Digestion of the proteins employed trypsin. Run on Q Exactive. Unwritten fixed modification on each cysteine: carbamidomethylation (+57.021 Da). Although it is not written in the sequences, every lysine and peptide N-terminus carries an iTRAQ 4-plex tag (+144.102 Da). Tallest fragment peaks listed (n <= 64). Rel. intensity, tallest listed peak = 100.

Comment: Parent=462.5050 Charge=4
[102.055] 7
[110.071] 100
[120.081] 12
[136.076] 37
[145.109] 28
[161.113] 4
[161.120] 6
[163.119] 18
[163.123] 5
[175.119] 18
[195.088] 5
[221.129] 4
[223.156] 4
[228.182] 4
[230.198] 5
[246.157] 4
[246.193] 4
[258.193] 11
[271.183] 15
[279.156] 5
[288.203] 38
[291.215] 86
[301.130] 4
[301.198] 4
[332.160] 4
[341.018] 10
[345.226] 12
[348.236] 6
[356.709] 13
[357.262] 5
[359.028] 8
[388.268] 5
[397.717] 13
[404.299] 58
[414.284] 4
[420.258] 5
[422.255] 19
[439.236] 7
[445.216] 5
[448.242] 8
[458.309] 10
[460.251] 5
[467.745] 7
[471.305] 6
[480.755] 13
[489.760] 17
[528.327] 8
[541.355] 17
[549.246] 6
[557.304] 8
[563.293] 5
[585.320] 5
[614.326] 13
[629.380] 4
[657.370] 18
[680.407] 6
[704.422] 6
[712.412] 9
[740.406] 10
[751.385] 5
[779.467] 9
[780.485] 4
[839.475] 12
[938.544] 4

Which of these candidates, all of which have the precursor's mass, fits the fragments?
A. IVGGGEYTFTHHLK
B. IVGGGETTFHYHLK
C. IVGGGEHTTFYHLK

C - IVGGGEHTTFYHLK.

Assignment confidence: almost certain, 99%
Fragment matches: 102.055 Imm-E, 110.071 Imm-H, 120.081 Imm-F, 136.076 Imm-Y, 145.109 cleaved tag, 230.198 a_1, 258.193 b_1, 271.183 y_3^2, 291.215 y_1, 301.130 YH internal, 357.262 b_2, 397.717 b_7^2, 404.299 y_2, 414.284 b_3, 439.236 b_8-H2O^2, 448.242 b_8^2, 471.305 b_4, 489.760 b_9-H2O^2, 528.327 b_5, 541.355 y_3, 549.246 TFYH internal, 563.293 b_10-H2O^2, 657.370 b_6, 704.422 y_4